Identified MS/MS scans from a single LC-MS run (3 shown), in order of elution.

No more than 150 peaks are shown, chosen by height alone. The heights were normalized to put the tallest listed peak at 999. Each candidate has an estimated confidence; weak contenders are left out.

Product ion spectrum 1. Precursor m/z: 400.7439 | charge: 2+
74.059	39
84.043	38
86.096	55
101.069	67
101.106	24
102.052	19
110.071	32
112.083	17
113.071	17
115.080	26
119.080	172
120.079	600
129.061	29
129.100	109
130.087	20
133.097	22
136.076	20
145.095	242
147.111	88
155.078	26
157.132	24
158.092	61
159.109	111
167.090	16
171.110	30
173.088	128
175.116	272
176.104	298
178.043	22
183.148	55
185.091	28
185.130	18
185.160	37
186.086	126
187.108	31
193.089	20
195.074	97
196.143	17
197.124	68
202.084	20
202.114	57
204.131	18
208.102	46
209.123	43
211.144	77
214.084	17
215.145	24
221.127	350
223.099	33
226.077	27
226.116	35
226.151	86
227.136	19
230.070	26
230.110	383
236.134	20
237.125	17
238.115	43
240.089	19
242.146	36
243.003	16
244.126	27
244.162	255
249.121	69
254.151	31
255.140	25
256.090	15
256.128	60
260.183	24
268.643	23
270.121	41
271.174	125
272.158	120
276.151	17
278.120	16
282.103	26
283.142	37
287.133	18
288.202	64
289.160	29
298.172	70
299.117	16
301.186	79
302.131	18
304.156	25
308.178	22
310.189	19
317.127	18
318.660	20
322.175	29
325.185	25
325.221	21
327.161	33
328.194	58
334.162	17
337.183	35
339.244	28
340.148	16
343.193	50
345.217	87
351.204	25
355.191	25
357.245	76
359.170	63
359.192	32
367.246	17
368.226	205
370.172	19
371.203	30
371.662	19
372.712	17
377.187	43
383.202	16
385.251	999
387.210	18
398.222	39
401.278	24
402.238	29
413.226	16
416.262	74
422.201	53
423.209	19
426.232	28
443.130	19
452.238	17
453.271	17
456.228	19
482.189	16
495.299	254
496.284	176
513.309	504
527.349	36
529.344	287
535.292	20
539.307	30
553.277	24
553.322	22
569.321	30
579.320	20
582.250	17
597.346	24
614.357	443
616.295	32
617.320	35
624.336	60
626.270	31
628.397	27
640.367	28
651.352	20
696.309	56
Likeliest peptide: K(ac)TATIPK (fairly high)
Observed mass: 799.473 Da; Order not shown by the fragments: K1-T2
Fragment ions: 74.059: immonium T | 86.096: immonium L/I | 101.106: immonium K | 129.100: y1-H2O | 147.111: y1 | 226.151: y2-H2O | 227.136: y2-NH3 | 244.162: y2 | 272.158: b2 | 325.185: b3-H2O | 343.193: b3 | 357.245: y3 | 426.232: b4-H2O | 539.307: b5-H2O

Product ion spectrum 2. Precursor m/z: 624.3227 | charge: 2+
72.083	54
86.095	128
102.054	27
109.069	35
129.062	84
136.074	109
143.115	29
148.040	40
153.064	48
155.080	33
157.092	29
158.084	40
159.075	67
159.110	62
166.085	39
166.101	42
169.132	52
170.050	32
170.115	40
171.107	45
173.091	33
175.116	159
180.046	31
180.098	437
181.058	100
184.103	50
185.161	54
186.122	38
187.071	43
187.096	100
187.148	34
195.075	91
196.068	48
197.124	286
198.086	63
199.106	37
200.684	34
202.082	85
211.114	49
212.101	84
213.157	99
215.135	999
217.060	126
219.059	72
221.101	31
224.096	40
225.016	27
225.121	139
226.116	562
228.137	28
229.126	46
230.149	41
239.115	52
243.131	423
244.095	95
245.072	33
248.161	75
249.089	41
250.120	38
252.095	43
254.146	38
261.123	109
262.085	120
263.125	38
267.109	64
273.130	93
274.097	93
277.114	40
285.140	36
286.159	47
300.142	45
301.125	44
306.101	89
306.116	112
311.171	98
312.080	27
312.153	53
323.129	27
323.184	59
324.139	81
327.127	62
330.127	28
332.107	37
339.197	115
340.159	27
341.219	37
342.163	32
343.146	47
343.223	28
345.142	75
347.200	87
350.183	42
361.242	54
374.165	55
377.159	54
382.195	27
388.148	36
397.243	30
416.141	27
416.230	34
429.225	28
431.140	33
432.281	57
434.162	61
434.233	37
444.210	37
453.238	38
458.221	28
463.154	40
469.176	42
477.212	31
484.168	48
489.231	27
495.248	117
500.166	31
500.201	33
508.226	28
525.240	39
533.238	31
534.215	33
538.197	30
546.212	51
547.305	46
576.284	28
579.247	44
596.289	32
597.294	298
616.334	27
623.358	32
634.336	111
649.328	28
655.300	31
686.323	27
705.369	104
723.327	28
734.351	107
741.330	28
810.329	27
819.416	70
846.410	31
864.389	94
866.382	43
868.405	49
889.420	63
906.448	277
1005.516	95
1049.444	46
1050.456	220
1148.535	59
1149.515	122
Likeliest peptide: ELVSNASDAITK (high)
Observed mass: 1246.631 Da; Order not shown by the fragments: E1-L2, T11-K12
Fragment ions: 86.095: immonium L/I | 102.054: a1 | 215.135: a2 | 225.121: b2-H2O | 230.149: y2-H2O | 243.131: b2 | 248.161: y2 | 361.242: y3 | 432.281: y4 | 547.305: y5 | 634.336: y6 | 705.369: y7 | 819.416: y8 | 889.420: y9-NH3 | 906.448: y9 | 1005.516: y10

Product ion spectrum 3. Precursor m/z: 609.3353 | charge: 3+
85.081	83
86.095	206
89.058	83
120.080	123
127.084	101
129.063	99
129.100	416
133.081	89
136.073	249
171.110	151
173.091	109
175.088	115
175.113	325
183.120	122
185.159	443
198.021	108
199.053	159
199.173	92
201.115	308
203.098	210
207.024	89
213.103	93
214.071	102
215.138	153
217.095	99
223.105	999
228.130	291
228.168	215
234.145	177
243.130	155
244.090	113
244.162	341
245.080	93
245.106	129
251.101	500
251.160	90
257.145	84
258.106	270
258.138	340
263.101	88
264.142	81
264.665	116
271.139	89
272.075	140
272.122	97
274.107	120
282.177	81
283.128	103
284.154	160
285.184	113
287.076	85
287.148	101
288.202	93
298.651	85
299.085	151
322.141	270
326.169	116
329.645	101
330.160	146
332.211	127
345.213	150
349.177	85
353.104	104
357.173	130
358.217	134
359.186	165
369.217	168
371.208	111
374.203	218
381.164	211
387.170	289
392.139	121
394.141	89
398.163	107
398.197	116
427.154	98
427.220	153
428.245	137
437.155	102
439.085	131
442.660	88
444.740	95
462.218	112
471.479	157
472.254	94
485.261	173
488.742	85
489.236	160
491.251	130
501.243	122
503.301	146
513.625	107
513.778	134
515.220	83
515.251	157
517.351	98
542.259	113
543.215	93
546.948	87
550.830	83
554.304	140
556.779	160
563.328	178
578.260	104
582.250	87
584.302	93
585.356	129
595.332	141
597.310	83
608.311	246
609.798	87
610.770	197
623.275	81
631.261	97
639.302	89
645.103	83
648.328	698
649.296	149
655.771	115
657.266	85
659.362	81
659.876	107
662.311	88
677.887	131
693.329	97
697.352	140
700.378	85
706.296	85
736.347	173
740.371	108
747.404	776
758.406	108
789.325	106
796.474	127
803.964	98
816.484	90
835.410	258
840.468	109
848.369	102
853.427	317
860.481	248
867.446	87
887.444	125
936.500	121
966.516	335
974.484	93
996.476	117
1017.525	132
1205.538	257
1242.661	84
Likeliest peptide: VGAEVKPGDILVGM(ox)VTPK (fairly high)
Protein: DNA-directed RNA polymerase subunit beta (rpoB, A0A4R9L4R6); Observed mass: 1824.984 Da; Order not shown by the fragments: V1-A3, V5-K6, P7-D9, G13-V15, P17-K18
Fragment ions: 86.095: immonium L/I | 129.100: a2 | 228.130: b3 | 244.162: y2 | 284.154: b6-NH3^2+ | 345.213: y3 | 357.173: b4 | 374.203: y7^2+ | 427.220: b9^2+ | 648.328: y6 | 747.404: y7 | 835.410: b9-H2O | 853.427: b9 | 860.481: y8 | 966.516: b10 | 1242.661: y12

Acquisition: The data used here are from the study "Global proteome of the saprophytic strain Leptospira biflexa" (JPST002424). The study catalogues the global proteome of the saprophytic spirochete Leptospira biflexa serovar Patoc strain Patoc 1 (Paris). It compares the proteome with that of pathogenic Leptospira interrogans by orthology analysis. The runs are gel sections of SDS-PAGE lanes of L. biflexa protein samples. Sample conditions: organism: Leptospira biflexa; strain: serovar Patoc strain Patoc 1 (Paris); fraction: gel section 5. The peptides come from proteins digested with trypsin. The instrument in this experiment was Q Exactive.